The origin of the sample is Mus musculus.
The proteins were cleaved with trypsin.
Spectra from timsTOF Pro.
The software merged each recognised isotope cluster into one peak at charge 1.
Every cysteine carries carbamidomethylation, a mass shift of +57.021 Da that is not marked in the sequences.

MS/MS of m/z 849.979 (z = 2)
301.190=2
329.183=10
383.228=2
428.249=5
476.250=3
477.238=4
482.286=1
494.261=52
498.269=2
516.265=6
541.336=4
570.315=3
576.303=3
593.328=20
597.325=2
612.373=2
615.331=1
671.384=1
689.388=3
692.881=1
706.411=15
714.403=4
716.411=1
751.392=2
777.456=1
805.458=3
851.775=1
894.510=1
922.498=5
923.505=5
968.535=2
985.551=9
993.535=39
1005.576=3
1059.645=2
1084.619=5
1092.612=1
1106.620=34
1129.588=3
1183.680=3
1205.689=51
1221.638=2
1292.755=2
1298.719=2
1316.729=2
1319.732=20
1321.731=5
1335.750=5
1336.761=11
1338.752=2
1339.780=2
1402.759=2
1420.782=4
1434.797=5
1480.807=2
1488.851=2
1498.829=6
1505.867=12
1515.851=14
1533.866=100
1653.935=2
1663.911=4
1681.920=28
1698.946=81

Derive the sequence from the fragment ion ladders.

From precursor m/z 849.979 and charge 2+, the neutral mass comes to 1697.943 Da.

In the y series, reading runs from the C-terminus and begins at water plus a proton (19.018):
y ion 494.261: +475.243 = an unread stretch
y ion 593.328: +99.067 = V
y ion 706.411: +113.083 = L/I
y ion 777.456: +71.045 = A
y ion 985.551: +208.095 = a gap consistent with A + H
y ion 1084.619: +99.068 = V
y ion 1183.680: +99.061 = V
y ion 1298.719: +115.039 = D
y ion 1498.829: +200.110 = a gap consistent with L/I + S, or T + V
Subtracting the last y ion from MH+: 200.12 = a gap consistent with L/I + S, or T + V

Take a proton (1.007) as the start and read the b series from the N-terminus:
b ion 516.265: +515.258 = an unread stretch
b ion 615.331: +99.066 = V
b ion 714.403: +99.072 = V
b ion 922.498: +208.095 = a gap consistent with A + H
b ion 993.535: +71.037 = A
b ion 1106.620: +113.085 = L/I
b ion 1205.689: +99.069 = V
b ion 1319.732: +114.043 = N
b ion 1533.866: +214.134 = a gap consistent with L/I + T
Subtracting water and the last b ion from MH+: 147.07 = F

What the steps support is <200.12><200.110>DVV<208.095>ALVN<214.134>F; they leave the rest open. Mass does not tell L from I, so L stands for either.

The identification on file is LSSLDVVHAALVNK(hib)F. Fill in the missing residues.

- LS: calculated 200.116, observed 200.12
- SL: calculated 200.116, observed 200.110
- HA: calculated 208.096, observed 208.095
- K(hib): calculated 214.132, observed 214.134
Whole peptide: calculated 1697.935 Da, measured 1697.943.

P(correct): 90%
Marked peaks:
ion	m/z
y3	494.261
y4	593.328
y5	706.411
y6	777.456
y8	985.551
y9	1084.619
y10	1183.680
y11	1298.719
y13	1498.829
b5	516.265
b6	615.331
b7	714.403
b9	922.498
b10	993.535
b11	1106.620
b12	1205.689
b13	1319.732
b14	1533.866
y3-H2O	476.250
y3-NH3	477.238
y4-NH3	576.303
y5-NH3	689.388
y13-H2O	1480.807
b4-H2O	383.228
b6-H2O	597.325
b14-H2O	1515.851
a9	894.510
a14	1505.867
precursor	1698.946
int NK(hib)	329.183
int VNK(hib)	428.249
int LVNK(hib)	541.336
b9 13C	923.505